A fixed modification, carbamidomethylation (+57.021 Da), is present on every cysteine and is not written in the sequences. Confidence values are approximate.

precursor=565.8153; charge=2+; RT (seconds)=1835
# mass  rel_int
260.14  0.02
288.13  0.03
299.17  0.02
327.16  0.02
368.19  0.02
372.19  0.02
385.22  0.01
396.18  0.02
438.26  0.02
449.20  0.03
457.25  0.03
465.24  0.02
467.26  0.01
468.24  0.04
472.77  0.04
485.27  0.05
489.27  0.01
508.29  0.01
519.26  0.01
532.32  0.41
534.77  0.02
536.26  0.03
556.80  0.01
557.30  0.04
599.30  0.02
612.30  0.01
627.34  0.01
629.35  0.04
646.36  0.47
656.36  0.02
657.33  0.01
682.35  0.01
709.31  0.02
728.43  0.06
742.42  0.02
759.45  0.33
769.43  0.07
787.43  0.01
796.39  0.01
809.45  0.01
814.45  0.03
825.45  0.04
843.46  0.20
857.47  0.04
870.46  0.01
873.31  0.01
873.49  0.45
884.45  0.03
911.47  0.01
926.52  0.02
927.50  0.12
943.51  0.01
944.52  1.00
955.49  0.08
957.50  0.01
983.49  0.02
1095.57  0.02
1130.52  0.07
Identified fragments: 532.32 is y4 | 646.36 is y5 | 759.45 is y6 | 873.49 is y7 | 944.52 is y8 | 472.77 is y8++ | 372.19 is b4 | 485.27 is b5 | 599.30 is b6 | 809.45 is b8 | 742.42 is y6-NH3 | 927.50 is y8-NH3 | 467.26 is b5-H2O | 468.24 is b5-NH3 | 556.80 is precursor-H2O++ | 557.30 is precursor-NH3++
Ranked matches:
#1 SVANLNPLFR [99%]
Elemental formula: C51H83N15O14
Calculated monoisotopic mass: 1129.6244 Da
Precursor error: -7.4 ppm
Intensity explained: 72%
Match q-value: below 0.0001
Protein: Lon protease homolog, mitochondrial (PIM1, A0A9W4UK69)
Precursor neutral mass: 1129.616 Da
Residues whose order the peaks leave open: S1-V2, P7-L8, F9-R10

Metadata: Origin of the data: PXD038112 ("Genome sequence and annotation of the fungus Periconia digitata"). Biological source: Periconia digitata. Sample conditions: strain: Y3 (CNCM I-4278); material: mycelium. The peptides result from digestion with trypsin. Measured on timsTOF Pro.